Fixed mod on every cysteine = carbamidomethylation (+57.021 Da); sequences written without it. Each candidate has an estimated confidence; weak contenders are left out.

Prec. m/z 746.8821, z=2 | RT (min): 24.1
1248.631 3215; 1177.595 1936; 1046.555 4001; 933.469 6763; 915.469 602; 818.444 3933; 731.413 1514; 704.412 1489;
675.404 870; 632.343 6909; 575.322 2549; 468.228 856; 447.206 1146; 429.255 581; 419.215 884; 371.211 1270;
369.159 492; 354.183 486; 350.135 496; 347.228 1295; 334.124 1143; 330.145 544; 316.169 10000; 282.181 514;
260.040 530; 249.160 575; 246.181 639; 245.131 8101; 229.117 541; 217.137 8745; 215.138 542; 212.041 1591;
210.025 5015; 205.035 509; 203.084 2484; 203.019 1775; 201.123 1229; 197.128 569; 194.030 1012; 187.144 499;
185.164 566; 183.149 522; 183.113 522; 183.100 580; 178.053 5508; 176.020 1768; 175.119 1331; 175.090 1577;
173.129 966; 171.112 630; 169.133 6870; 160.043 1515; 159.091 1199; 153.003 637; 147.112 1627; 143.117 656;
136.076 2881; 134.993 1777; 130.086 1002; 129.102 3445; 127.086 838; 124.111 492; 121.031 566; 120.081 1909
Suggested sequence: LMAMIDSVGPMTVK
Estimated confidence: confident
Modifications: none
Theoretical neutral mass: 1491.7499 Da
Mass error: -0.2 ppm
Matched intensity: 60%
Backbone bonds with an ion: 11 of 13
Observed mass: 1491.750 Da
Annotated peaks:
1248.631 3215 (y12); 1177.595 1936 (y11); 1046.555 4001 (y10); 933.469 6763 (y9); 915.469 602 (?); 818.444 3933 (y8); 731.413 1514 (y7); 704.412 1489 (?);
675.404 870 (?); 632.343 6909 (y6); 575.322 2549 (y5); 468.228 856 (?); 447.206 1146 (b4); 429.255 581 (?); 419.215 884 (a4); 371.211 1270 (?);
369.159 492 (?); 354.183 486 (?); 350.135 496 (?); 347.228 1295 (y3); 334.124 1143 (internal MAM); 330.145 544 (?); 316.169 10000 (b3); 282.181 514 (?);
260.040 530 (?); 249.160 575 (?); 246.181 639 (y2); 245.131 8101 (b2); 229.117 541 (internal ID); 217.137 8745 (a2); 215.138 542 (?); 212.041 1591 (?);
210.025 5015 (?); 205.035 509 (?); 203.084 2484 (internal MA); 203.019 1775 (?); 201.123 1229 (internal TV); 197.128 569 (?); 194.030 1012 (?); 187.144 499 (?);
185.164 566 (?); 183.149 522 (?); 183.113 522 (internal TV-18); 183.100 580 (?); 178.053 5508 (?); 176.020 1768 (?); 175.119 1331 (?); 175.090 1577 (internal MA-28);
173.129 966 (internal TV-28); 171.112 630 (?); 169.133 6870 (?); 160.043 1515 (?); 159.091 1199 (?); 153.003 637 (?); 147.112 1627 (y1); 143.117 656 (?);
136.076 2881 (?); 134.993 1777 (?); 130.086 1002 (y1-17); 129.102 3445 (y1-18); 127.086 838 (?); 124.111 492 (?); 121.031 566 (?); 120.081 1909 (?)

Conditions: The sample was sourced from Mus musculus. Sample details: material: testis lysate; treatment: immunoprecipitation with anti-SMG7. Digestion: trypsin. Setup: LTQ Orbitrap Elite, HCD.